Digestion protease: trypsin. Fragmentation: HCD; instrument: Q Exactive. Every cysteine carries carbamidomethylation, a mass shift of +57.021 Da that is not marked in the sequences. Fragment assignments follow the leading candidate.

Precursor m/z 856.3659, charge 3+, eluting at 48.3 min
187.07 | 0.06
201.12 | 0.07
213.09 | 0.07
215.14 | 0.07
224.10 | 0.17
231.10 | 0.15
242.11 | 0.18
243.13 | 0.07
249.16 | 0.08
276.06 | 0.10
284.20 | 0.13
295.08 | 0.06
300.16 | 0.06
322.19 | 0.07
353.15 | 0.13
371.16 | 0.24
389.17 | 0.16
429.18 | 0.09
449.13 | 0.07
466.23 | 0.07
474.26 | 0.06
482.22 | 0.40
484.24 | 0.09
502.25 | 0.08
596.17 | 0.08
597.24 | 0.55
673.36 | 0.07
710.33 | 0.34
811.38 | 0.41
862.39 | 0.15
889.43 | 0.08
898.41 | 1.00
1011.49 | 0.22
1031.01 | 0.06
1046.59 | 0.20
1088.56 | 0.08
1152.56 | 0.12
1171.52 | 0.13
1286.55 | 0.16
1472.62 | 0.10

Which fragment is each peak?
  322.19 y2+
  482.22 y3+
  597.24 y4+
  710.33 y5+
  811.38 y6+
  898.41 y7+
  1011.49 y8+
  1171.52 y9+
  1286.55 y10+
  1472.62 y12+
  389.17 b4+
  502.25 b5+
  242.11 b3-H2O+
  371.16 b4-H2O+
  484.24 b5-H2O+
  474.26 a5+
  187.07 int EG
  201.12 int LS
  213.09 int TE-H2O
  215.14 int TI
  231.10 int TE
  243.13 int EI
  276.06 int DC
  295.08 int M(ox)M(ox)
  300.16 int IEG
  449.13 int M(ox)GED

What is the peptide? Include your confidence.
GTTEIEGLM(ox)M(ox)GEDCLSTIDCFR (high)

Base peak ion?
The identity of the m/z 898.41 peak is y7+: the last 7 residues (STIDCFR), charge 1+.

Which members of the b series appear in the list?
b4 and b5.